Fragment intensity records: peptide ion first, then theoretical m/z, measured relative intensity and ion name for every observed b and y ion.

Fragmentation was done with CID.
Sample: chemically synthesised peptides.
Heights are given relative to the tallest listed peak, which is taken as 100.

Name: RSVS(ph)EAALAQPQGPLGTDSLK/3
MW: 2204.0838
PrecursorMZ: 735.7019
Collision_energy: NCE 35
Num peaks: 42
347.229 3 y3
355.647 1 b6^2+
391.166 6 b7^2+
415.735 4 y8^2+
444.245 2 y9^2+
447.708 42 b8^2+
462.256 3 y4
483.226 37 b9^2+
508.275 2 y10^2+
510.207 2 b4
547.255 20 b10^2+
556.801 100 y11^2+
563.304 3 y5
595.782 3 b11^2+
620.325 19 y6
639.250 7 b5
656.349 10 y13^2+
659.811 6 b12^2+
688.322 8 b13^2+
710.287 8 b6
712.891 9 y14^2+
748.409 2 y15^2+
781.324 42 b7
783.928 2 y16^2+
793.390 7 b15^2+
821.901 1 b16^2+
830.462 12 y8
872.425 3 b17^2+
887.483 19 y9
894.408 31 b8
929.938 5 b18^2+
931.948 2 y18^2+
965.445 15 b9
973.454 2 b19^2+
981.483 2 y19^2+
1015.542 3 y10
1024.999 1 y20^2+
1029.996 3 b20^2+
1093.504 45 b10
1112.595 80 y11
1240.653 6 y12
1311.690 1 y13

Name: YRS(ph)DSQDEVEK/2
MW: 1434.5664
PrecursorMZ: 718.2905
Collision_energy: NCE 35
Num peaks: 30
276.155 15 y2
310.150 2 y5^2+
320.172 14 b2
345.118 4 b5^2+
374.180 3 y6^2+
375.224 17 y3
409.147 5 b6^2+
417.696 3 y7^2+
466.661 6 b7^2+
475.209 4 y8^2+
487.170 12 b3
504.266 94 y4
531.182 14 b8^2+
558.708 9 y9^2+
580.716 14 b9^2+
602.197 58 b4
619.293 26 y5
636.759 27 y10^2+
645.238 17 b10^2+
689.229 46 b5
747.352 8 y6
817.288 14 b6
834.384 100 y7
932.315 49 b7
949.411 27 y8
1061.357 27 b8
1116.409 16 y9
1160.426 28 b9
1272.510 5 y10
1289.468 28 b10

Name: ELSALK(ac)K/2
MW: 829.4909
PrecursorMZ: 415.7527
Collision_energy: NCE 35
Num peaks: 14
147.113 22 y1
243.134 22 b2
294.689 49 y5^2+
317.218 91 y2
330.166 75 b3
342.700 2 b6^2+
351.231 4 y6^2+
401.203 6 b4
430.302 100 y3
501.340 36 y4
514.287 4 b5
588.372 76 y5
684.393 8 b6
701.456 2 y6

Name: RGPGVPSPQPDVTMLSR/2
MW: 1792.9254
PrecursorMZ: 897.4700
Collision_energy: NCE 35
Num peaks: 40
311.183 2 b3
368.204 1 b4
375.235 2 y3
438.738 1 b9^2+
467.272 7 b5
487.264 2 b10^2+
506.276 2 y4
544.778 2 b11^2+
564.325 1 b6
572.295 2 y10^2+
594.312 4 b12^2+
607.323 8 y5
644.836 3 b13^2+
651.357 12 b7
664.337 4 y12^2+
706.392 97 y6
710.356 4 b14^2+
713.872 5 y13^2+
742.382 2 y14^2+
748.410 5 b8
790.909 6 y15^2+
810.414 4 b16^2+
819.419 6 y16^2+
821.419 3 y7
876.469 22 b9
918.471 13 y8
973.521 3 b10
1088.548 100 b11
1143.583 6 y10
1187.617 7 b12
1230.615 7 y11
1288.664 5 b13
1327.667 21 y12
1419.705 4 b14
1426.736 1 y13
1483.757 2 y14
1532.789 8 b15
1580.810 7 y15
1619.821 10 b16
1637.832 10 y16

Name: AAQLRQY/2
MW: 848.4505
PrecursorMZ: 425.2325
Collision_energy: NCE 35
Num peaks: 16
136.074 9 immonium Y
143.081 11 b2
182.081 24 y1
270.666 1 b5^2+
271.140 26 b3
310.140 13 y2
334.696 12 b6^2+
354.195 100 y5^2+
384.224 20 b4
389.714 14 y6^2+
466.241 45 y3
540.325 24 b5
579.325 68 y4
668.384 42 b6
707.383 35 y5
778.421 2 y6

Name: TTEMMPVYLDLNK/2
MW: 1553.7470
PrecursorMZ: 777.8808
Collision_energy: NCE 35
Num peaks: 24
261.156 2 y2
332.145 4 b3
374.240 3 y3
463.186 7 b4
481.271 2 y8^2+
489.267 8 y4
546.792 1 y9^2+
594.226 19 b5
602.351 6 y5
676.833 7 y11^2+
691.279 1 b6
727.357 1 y12^2+
765.414 11 y6
790.347 1 b7
864.483 2 y7
953.411 3 b8
961.535 100 y8
1066.495 4 b9
1092.576 21 y9
1181.522 2 b10
1223.616 9 y10
1294.606 1 b11
1352.659 6 y11
1408.649 1 b12

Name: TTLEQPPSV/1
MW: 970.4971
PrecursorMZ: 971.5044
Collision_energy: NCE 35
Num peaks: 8
302.171 4 y3
399.224 100 y4
527.282 6 y5
573.288 3 b5
656.325 1 y6
670.341 6 b6
769.409 3 y7
854.425 9 b8

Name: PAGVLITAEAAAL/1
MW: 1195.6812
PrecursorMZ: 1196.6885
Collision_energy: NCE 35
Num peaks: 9
438.271 3 b5
551.355 10 b6
652.403 6 b7
723.440 10 b8
759.425 1 y8
852.483 18 b9
923.520 41 b10
994.557 79 b11
1065.594 100 b12

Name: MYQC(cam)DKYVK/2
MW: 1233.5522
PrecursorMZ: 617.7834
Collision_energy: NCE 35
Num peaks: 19
246.181 11 y2
295.111 22 b2
406.702 2 y6^2+
409.245 25 y3
423.170 18 b3
470.731 34 y7^2+
495.196 7 b7^2+
537.340 68 y4
544.731 7 b8^2+
552.263 67 y8^2+
583.200 8 b4
652.366 21 y5
698.227 38 b5
812.397 100 y6
826.322 12 b6
940.456 97 y7
989.386 34 b7
1088.454 90 b8
1103.519 22 y8

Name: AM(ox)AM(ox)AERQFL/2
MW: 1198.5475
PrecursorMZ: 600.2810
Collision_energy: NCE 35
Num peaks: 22
219.080 5 b2
279.170 7 y2
290.117 3 b3
382.208 1 y6^2+
397.170 2 b7^2+
407.229 3 y3
437.152 7 b4
455.726 2 y7^2+
461.199 21 b8^2+
491.245 6 y8^2+
508.189 6 b5
534.734 100 b9^2+
563.330 19 y4
564.762 13 y9^2+
637.232 8 b6
692.373 10 y5
763.410 13 y6
793.333 11 b7
910.445 6 y7
921.392 23 b8
981.482 23 y8
1068.460 2 b9

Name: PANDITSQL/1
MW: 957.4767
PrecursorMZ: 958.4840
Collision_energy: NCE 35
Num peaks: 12
283.140 8 b3
347.193 1 y3
398.167 75 b4
448.240 5 y4
511.251 57 b5
561.324 7 y5
612.299 40 b6
676.351 2 y6
699.331 27 b7
790.394 6 y7
827.389 100 b8
861.431 2 y8

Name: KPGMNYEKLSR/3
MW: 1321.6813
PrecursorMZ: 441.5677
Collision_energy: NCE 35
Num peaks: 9
262.151 2 y2
375.235 7 y3
503.330 5 y4
520.763 1 y8^2+
549.274 11 y9^2+
597.800 100 y10^2+
632.373 1 y5
691.323 1 b6
820.366 2 b7

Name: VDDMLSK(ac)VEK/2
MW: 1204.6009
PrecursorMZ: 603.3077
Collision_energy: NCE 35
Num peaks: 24
215.103 6 b2
276.155 7 y2
316.684 1 y5^2+
330.130 18 b3
373.226 2 y6^2+
375.224 12 y3
416.199 4 b7^2+
438.747 3 y7^2+
461.170 12 b4
465.734 1 b8^2+
496.260 6 y8^2+
530.255 5 b9^2+
545.329 21 y4
553.774 13 y9^2+
574.254 44 b5
632.361 100 y5
661.286 4 b6
745.445 59 y6
831.392 8 b7
876.486 37 y7
930.460 10 b8
991.513 24 y8
1059.503 22 b9
1106.540 28 y9

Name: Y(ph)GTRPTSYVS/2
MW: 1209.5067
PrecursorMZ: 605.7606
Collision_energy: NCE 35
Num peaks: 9
205.118 5 y2
503.705 7 b8^2+
553.239 100 b9^2+
556.261 1 y5
558.207 5 b4
653.314 2 y6
756.308 1 b6
1006.403 12 b8
1105.471 4 b9